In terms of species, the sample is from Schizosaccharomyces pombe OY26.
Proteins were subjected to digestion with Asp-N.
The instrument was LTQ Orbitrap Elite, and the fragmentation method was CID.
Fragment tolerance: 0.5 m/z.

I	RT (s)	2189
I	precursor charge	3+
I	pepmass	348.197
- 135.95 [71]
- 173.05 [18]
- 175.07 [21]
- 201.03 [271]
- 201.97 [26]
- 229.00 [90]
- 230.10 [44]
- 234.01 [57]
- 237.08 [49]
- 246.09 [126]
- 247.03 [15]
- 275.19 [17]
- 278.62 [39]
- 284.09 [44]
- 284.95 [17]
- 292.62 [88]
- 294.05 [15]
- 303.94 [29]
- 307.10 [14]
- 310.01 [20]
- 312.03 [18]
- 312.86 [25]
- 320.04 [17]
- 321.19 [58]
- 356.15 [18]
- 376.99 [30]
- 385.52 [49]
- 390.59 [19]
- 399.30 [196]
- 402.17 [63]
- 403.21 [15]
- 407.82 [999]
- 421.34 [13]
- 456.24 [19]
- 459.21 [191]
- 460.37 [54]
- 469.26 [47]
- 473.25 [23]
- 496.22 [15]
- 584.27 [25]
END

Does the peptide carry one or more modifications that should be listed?
No, nothing to report.

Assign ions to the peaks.
  175.07 y1
  201.03 a2
  246.09 y2
  292.62 b5^2
  399.30 b8^2
  402.17 y4
  403.21 y4 iso1
  407.82 y8^2
  459.21 y5
  460.37 y5 iso1
  584.27 b5

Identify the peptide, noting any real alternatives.
DIRAQGGVAR
Confidence: almost certain, 99%

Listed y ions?
y1, y2, y4, y5 and y8.

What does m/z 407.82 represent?
m/z 407.82 is y8^2: the last 8 residues (RAQGGVAR), charge 2+.

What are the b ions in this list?
b5 and b8.

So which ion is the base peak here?
At m/z 407.82: y8^2, corresponding to the last 8 residues (RAQGGVAR), charge 2+.